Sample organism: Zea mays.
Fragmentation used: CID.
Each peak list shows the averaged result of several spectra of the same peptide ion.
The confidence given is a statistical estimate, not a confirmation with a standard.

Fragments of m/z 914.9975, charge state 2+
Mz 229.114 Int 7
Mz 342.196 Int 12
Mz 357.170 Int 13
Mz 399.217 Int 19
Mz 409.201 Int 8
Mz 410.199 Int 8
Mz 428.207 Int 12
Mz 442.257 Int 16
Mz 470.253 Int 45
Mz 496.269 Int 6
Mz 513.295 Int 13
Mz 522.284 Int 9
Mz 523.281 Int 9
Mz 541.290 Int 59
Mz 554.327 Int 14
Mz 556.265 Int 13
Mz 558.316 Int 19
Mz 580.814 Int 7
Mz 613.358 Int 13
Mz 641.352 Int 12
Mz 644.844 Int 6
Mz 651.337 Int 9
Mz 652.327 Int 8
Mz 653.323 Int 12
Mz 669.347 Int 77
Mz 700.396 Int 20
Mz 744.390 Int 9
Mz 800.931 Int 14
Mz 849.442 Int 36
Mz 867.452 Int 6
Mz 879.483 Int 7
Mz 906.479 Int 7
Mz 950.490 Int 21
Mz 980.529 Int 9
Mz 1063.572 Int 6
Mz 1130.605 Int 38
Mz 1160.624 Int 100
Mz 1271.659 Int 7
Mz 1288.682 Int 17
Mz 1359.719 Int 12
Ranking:
* DLIGAAQPITPVMLDFK (prob. 0.99)
Monoisotopic mass: 1827.9805 Da
Share of listed intensity explained: 80%
Bonds covered: 12 of 16
Order not fixed by the main ion series: D1-L2, P11-V12, D15-K17
Ion assignments: 229.114 b2 | 342.196 b3 | 399.217 b4 | 409.201 y3 | 442.257 a5 | 470.253 b5 | 513.295 a6 | 522.284 y4 | 523.281 b6-H2O | 541.290 b6 | 556.265 internal-PVMLD | 580.814 y10++ | 641.352 a7 | 644.844 y11++ | 651.337 b7-H2O | 652.327 b7-NH3 | 653.323 y5 | 669.347 b7 | 744.390 y14++ | 800.931 y15++ | 849.442 y7 | 879.483 b9 | 906.479 precursor-NH3++ | 950.490 y8 | 980.529 b10 | 1063.572 y9 | 1160.624 y10 | 1271.659 y11-NH3 | 1288.682 y11 | 1359.719 y12